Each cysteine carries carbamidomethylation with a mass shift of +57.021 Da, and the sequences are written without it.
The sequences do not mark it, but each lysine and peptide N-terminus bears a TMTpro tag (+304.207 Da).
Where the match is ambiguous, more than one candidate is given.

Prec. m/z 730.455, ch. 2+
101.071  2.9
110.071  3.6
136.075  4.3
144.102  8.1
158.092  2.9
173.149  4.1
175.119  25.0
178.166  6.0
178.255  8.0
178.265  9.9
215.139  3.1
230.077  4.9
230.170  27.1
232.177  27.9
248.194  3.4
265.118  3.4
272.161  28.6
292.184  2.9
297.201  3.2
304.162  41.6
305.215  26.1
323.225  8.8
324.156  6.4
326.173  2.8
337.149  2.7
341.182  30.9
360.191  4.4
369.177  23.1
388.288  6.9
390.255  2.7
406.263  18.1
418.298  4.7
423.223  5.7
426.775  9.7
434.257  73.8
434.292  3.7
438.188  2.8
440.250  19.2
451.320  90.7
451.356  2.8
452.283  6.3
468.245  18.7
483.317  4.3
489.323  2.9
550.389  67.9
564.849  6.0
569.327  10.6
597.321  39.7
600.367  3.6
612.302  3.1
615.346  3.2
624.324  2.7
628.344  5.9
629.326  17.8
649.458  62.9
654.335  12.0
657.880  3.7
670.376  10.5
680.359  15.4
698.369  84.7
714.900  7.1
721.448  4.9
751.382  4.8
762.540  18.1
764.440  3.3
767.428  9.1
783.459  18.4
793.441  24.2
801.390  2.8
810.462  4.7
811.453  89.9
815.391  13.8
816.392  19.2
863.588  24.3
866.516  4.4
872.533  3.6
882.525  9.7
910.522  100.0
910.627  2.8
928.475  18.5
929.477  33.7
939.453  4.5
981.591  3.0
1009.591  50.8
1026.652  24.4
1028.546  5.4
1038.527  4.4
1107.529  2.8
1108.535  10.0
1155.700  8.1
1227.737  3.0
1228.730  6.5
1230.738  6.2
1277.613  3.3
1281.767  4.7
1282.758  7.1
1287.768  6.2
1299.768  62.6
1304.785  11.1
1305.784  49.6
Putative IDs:
1. EYTIVVK (low)
2. EYTLVVK (low)
Measured neutral mass: 1458.895 Da
Fragment annotation for the first candidate: 451.320 (y_1+ +K) | 550.389 (y_2+ +V) | 649.458 (y_3+ +V) | 762.540 (y_4+ +I) | 863.588 (y_5+ +T) | 1026.652 (y_6+ +Y) | 434.257 (b_1+ +E) | 597.321 (b_2+ +Y) | 698.369 (b_3+ +T) | 811.453 (b_4+ +I) | 910.522 (b_5+ +V) | 1009.591 (b_6+ +V) | 434.292 (y_1-NH3+) | 680.359 (b_3-H2O+) | 793.441 (b_4-H2O+) | 406.263 (a_1+) | 569.327 (a_2+) | 670.376 (a_3+) | 783.459 (a_4+) | 882.525 (a_5+) | 981.591 (a_6+) | 721.448 (p-H2O++) | 215.139 (internal TI) | 265.118 (internal YT) | 136.075 (immonium Y) | 305.215 (tag ion)

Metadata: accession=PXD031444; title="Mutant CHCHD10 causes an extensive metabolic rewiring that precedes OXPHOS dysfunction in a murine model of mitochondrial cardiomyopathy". Sample origin: Mus musculus. Heart tissue was minced, homogenized and lysed in 9 M urea, 50 mM Tris pH 8 with phosphatase and protease inhibitors. LC-MS/MS was run on an Orbitrap Fusion Lumos. Sample details: material: heart. The protein sample was treated with trypsin for digestion. How were the spectra acquired? On Orbitrap Fusion Lumos, using HCD.